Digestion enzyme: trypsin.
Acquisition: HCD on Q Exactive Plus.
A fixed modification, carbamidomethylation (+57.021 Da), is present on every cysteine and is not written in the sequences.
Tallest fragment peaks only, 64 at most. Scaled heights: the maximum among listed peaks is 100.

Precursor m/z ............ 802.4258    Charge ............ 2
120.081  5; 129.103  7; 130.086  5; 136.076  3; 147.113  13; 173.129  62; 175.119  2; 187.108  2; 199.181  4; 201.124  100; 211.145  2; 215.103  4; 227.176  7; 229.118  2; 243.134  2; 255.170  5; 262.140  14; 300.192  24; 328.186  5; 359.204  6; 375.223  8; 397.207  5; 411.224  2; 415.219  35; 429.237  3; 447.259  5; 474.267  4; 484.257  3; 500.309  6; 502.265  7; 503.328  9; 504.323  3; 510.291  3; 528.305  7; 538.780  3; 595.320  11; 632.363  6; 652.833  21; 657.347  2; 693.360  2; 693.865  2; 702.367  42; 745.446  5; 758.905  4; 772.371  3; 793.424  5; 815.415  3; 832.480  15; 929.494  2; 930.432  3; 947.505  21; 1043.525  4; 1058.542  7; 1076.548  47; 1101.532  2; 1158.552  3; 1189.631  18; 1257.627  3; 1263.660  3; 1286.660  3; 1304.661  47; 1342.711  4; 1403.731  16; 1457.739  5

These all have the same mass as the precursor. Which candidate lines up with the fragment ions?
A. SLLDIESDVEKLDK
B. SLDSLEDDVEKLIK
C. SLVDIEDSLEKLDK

C
Count of matched b and y ions: 13 for A, 6 for B and 25 for C.

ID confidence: 99%
What each peak is: 147.113 -> y1 | 262.140 -> y2 | 375.223 -> y3 | 632.363 -> y5 | 745.446 -> y6 | 832.480 -> y7 | 947.505 -> y8 | 1076.548 -> y9 | 538.780 -> y9++ | 1189.631 -> y10 | 595.320 -> y10++ | 1304.661 -> y11 | 652.833 -> y11++ | 1403.731 -> y12 | 702.367 -> y12++ | 758.905 -> y13++ | 201.124 -> b2 | 300.192 -> b3 | 415.219 -> b4 | 528.305 -> b5 | 657.347 -> b6 | 772.371 -> b7 | 1101.532 -> b10 | 1342.711 -> b12 | 1457.739 -> b13 | 129.103 -> y1-H2O | 130.086 -> y1-NH3 | 929.494 -> y8-H2O | 1058.542 -> y9-H2O | 1286.660 -> y11-H2O | 693.360 -> y12-H2O++ | 397.207 -> b4-H2O | 510.291 -> b5-H2O | 173.129 -> a2 | 500.309 -> a5 | 793.424 -> parent-H2O++ | 187.108 -> int VD-CO | 215.103 -> int VD | 229.118 -> int DI | 243.134 -> int IE | 328.186 -> int LVD | 693.865 -> y12-H2O++ isotope